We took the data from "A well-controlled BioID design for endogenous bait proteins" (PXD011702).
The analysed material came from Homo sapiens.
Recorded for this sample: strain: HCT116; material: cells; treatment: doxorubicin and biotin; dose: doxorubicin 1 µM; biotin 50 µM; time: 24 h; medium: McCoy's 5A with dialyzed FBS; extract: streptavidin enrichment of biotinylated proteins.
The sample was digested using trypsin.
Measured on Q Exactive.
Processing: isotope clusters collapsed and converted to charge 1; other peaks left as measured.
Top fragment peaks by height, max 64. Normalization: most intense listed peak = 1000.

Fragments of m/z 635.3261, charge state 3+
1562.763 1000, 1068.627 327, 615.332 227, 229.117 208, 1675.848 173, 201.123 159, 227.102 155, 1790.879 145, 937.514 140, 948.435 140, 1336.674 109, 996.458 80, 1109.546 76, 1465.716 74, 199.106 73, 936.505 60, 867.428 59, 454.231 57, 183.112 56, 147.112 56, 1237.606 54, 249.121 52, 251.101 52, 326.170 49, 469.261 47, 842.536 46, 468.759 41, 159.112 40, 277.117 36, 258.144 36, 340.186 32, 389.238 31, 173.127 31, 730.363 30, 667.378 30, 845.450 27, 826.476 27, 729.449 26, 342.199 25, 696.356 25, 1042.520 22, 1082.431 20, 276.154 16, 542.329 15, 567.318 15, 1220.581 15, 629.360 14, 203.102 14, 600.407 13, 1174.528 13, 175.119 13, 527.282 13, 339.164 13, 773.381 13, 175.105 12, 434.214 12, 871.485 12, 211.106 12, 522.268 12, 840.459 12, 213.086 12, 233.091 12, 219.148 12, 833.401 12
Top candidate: IDLPEVQIEHDPELEK
Estimated confidence: firm
Elemental formula: C84H134N20O30
Theoretical neutral mass: 1902.9575 Da
Mass error: -0.5 ppm
Share of listed intensity explained: 68%
Backbone bonds with an ion: 14 of 15
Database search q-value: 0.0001
Observed mass: 1902.956 Da
Fragment annotation:
y1 147.112
y2 276.154
y3 389.238
y5 615.332
y6 730.363
y7 867.428
y7^2 434.214
y8 996.458
y9 1109.546
y10 1237.606
y11 1336.674
y12 1465.716
y13 1562.763
y14 1675.848
y15 1790.879
b2 229.117
b3 342.199
y2-H2O 258.144
y10-NH3 1220.581
y13-NH3^2 773.381
b2-H2O 211.106
a2 201.123
internal PE-CO 199.106
internal DP 213.086
internal PE 227.102
internal DLP 326.170
internal LPE 340.186
internal PEVQ 454.231
internal PEVQIE 696.356